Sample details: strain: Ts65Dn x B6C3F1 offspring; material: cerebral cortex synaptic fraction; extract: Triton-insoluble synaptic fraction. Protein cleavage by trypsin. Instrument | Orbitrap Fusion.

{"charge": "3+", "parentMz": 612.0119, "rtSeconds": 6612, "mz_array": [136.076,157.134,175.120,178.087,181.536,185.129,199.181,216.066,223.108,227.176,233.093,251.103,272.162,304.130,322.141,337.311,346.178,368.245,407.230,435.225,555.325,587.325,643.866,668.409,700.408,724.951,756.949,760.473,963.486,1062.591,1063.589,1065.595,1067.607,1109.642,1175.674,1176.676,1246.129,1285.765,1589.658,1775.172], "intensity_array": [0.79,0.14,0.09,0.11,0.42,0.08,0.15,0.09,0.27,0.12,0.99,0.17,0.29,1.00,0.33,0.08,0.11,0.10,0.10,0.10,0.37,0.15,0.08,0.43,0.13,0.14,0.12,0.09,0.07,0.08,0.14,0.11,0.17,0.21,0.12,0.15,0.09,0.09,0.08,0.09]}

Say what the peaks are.
175.12	y1
368.25	y4^2
587.33	y8^2
643.87	y9^2
700.41	y10^2
756.95	y11^2
251.10	b2
322.14	b3
435.23	b4
1109.64	y8-CH4SO
555.33	y8-CH4SO^2
668.41	y10-CH4SO^2
724.95	y11-CH4SO^2
233.09	b2-H2O
304.13	b3-H2O
223.11	a2
407.23	a4
157.13	int. AL-CO
185.13	int. AL
199.18	int. LI-CO
227.18	int. LI
272.16	int. SAL
136.08	imm(Y)

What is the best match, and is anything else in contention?
YSALIIGM[+15.9949]AYGAK[+304.2071]R (firm, 99%)

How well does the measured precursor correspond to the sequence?
Theoretical m/z 612.0121; mass error -0.3 ppm.

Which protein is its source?
ATP synthase F(0) complex subunit e, mitochondrial (Atp5me, Q06185), residues 16 to 29.

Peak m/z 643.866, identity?
What appears at m/z 643.866 is y9^2, namely the last 9 residues (IGMAYGAKR), charge 2+.

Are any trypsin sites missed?
Yes, 1; the enzyme did not cut after K13.